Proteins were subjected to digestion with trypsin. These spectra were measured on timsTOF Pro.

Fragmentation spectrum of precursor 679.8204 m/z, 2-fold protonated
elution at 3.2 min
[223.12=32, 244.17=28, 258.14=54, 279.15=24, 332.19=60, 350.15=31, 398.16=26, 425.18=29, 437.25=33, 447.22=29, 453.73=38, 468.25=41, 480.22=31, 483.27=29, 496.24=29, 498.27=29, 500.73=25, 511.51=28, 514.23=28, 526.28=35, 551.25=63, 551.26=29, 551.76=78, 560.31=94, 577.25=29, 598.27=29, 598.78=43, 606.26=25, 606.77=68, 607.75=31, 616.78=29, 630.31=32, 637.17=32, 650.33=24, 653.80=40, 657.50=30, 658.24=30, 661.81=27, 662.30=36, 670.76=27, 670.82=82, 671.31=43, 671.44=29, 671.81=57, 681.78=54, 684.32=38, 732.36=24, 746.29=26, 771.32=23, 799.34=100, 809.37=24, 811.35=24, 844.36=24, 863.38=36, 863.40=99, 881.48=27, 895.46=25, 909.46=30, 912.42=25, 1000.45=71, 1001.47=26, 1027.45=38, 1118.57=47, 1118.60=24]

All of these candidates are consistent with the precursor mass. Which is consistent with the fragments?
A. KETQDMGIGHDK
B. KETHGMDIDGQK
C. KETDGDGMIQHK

Which one? B, KETHGMDIDGQK. Match counts for b and y ions: 5 for A, 15 for B and 5 for C.

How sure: confident, 99%
What each peak is: b2 (258.14); y3 (332.19); int ETHG (425.18); y4 (447.22); a4 (468.25); b4 (496.24); y9(2+) (500.73); b9(2+) (514.23); y10(2+) (551.26); y5 (560.31); b11(2+) (606.77); p-H2O(2+) (670.82); p-NH3(2+) (671.31); p-NH3(2+) isotope (671.81); b6 (684.32); b7 (799.34); y8 (863.40); b8 (912.42); y9 (1000.45); b9 (1027.45)